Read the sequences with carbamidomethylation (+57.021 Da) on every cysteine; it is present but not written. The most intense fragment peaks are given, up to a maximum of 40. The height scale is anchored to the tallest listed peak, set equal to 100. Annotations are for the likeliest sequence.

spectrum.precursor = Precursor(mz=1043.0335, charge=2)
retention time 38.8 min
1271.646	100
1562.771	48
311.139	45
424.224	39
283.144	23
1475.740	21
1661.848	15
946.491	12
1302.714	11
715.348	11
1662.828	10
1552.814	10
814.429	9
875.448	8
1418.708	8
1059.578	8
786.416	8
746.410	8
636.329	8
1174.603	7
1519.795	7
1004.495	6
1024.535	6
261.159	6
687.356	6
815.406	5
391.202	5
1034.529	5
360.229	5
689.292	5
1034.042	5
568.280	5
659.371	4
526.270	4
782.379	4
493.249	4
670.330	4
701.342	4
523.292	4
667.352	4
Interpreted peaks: 659.371 y6; 746.410 y7; 875.448 y8; 946.491 y9; 1059.578 y10; 1174.603 y11; 1271.646 y12; 636.329 y12^2; 1418.708 y13; 1475.740 y14; 1562.771 y15; 1661.848 y16; 311.139 b2; 424.224 b3; 523.292 b4; 667.352 b6; 814.429 b7; 701.342 y13-NH3^2; 283.144 a2; 786.416 a7; 1034.042 precursor-H2O^2; 1034.529 precursor-NH3^2; 261.159 int FL; 360.229 int FLV
Possible peptides:
- YFLVSGFPDLAESDLNAVK: very strong, 99%
Chemical formula: C97H145N21O30
Error: +2.8 ppm
Intensity explained: 80%
From protein: Conserved domain protein (MXAN_5036, Q1D2D2)
Residues: 215-233
Protein's organism: Myxococcus xanthus
Precursor neutral mass: 2084.052 Da
Order not shown by the fragments: Y1-F2, D14-K19

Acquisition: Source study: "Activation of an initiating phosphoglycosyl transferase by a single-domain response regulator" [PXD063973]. Sampled organism(s): Myxococcus xanthus DK 1622. Experimental condition: strain: DK1622 background; material: cells. Protease for the digest: trypsin. Instrument: Orbitrap Exploris 480; fragmentation: HCD.